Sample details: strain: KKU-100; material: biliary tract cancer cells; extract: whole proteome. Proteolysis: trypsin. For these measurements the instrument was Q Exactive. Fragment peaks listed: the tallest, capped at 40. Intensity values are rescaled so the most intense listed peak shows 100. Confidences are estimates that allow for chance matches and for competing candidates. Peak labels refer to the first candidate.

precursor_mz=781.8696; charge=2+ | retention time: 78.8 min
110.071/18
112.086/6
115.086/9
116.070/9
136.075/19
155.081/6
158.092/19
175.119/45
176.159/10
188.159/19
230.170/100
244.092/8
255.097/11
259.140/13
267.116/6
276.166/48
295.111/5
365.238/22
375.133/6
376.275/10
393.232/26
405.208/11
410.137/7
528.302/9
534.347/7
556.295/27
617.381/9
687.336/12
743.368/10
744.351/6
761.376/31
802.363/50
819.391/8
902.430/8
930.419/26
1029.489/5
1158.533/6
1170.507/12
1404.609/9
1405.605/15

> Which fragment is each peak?
y1: 175.12
y2: 276.17
y3: 405.21
y6: 761.38
y9: 1170.51
b1: 393.23
b2: 556.30
b3: 687.34
b4: 802.36
b5: 930.42
b6: 1029.49
b7: 1158.53
y1-NH3: 158.09
y2-NH3: 259.14
y6-H2O: 743.37
y6-NH3: 744.35
a1: 365.24
a2: 528.30
a5: 902.43
internal N[Deamidated]Q: 244.09
internal YM-CO: 267.12
internal YM: 295.11
internal MN[Deamidated]Q: 375.13
internal YMN[Deamidated]: 410.14
imm. R-NH3: 112.09
imm. Y: 136.08
cleaved tag: 230.17

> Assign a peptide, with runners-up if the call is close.
[TMT6plex]-YYMN[Deamidated]QVEETR (99%)

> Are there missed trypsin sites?
Zero missed sites.

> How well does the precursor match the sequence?
Since the calculated m/z is 781.8716, the error works out to -2.5 ppm.